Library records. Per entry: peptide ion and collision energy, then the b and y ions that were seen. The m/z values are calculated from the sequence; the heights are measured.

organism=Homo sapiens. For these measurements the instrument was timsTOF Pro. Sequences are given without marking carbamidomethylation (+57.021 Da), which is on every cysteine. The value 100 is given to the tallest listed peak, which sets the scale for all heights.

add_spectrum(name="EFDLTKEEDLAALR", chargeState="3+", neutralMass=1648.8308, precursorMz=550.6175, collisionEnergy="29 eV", mz=[288.203,359.240,392.145,430.277,505.229,522.788,543.361,573.312,629.854,658.388,687.367,734.372,760.901,787.431,916.473,992.457,1044.568,1107.484,1145.616], abundance=[36,84,21,100,12,60,65,44,51,41,60,4,76,55,82,13,41,59,39], ann=["y2","y3","b3","y4","b4","y9²⁺","y5","y10²⁺","y11²⁺","y6","y12²⁺","b6","y13²⁺","y7","y8","b8","y9","b9","y10"])

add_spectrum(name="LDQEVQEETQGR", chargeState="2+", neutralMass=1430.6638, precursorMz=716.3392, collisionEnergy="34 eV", mz=[360.199,461.247,486.219,585.288,590.289,713.346,719.332,842.389,847.390,946.459,1075.501,1203.560,1318.587], abundance=[61,57,49,94,91,50,66,61,100,72,40,77,41], ann=["y3","y4","b4","b5","y5","b6","y6","b7","y7","y8","y9","y10","y11"])

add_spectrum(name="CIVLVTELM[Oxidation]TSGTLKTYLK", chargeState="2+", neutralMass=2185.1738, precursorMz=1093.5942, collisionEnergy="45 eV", mz=[274.122,373.190,486.274,524.308,815.433,1500.798,1700.914], abundance=[100,71,67,78,81,22,36], ann=["b2","b3","b4","y4","b7","y13","y15"])

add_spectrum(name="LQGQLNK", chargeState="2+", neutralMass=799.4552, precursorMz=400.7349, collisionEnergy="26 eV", mz=[242.150,261.156,299.171,374.240,502.298,559.320,654.357], abundance=[36,66,100,90,41,49,26], ann=["b2","y2","b3","y3","y4","y5","b6"])

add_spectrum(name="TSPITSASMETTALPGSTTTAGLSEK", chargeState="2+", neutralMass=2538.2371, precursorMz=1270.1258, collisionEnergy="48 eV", mz=[476.271,745.373,994.505,1051.527,1106.503,1148.579,1261.663,1278.588,1391.672], abundance=[99,48,100,86,56,59,61,18,10], ann=["y4","b8","y10","y11","b11","y12","y13","b13","b14"])

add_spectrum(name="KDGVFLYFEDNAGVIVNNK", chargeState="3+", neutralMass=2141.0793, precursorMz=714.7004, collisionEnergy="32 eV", mz=[244.129,261.156,375.199,474.267,587.351,660.372,686.420,700.330,728.841,741.865,743.441,814.478,823.435,834.917,928.521,970.503,1043.548,1099.546,1214.573,1456.674], abundance=[47,100,58,56,75,34,93,85,53,47,37,43,60,59,49,31,6,30,37,48], ann=["b2","y2","y3","y4","y5","b6","y6","b12²⁺","b13²⁺","y13²⁺","y7","y8","b7","b15²⁺","y9","b8","y10","b9","b10","b13"])

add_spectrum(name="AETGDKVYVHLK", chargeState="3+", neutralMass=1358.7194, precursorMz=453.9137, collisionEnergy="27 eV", mz=[260.197,397.256,496.324,501.293,529.803,580.327,659.388,758.456,886.551,1001.578], abundance=[58,43,66,100,33,80,67,98,34,33], ann=["y2","y3","y4","y8²⁺","y9²⁺","y10²⁺","y5","y6","y7","y8"])

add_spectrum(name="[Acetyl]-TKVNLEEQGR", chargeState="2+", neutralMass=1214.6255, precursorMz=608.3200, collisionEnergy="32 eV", mz=[232.140,371.229,731.368,845.411,944.480,984.500], abundance=[30,42,38,100,33,42], ann=["y2","b3","y6","y7","y8","b8"])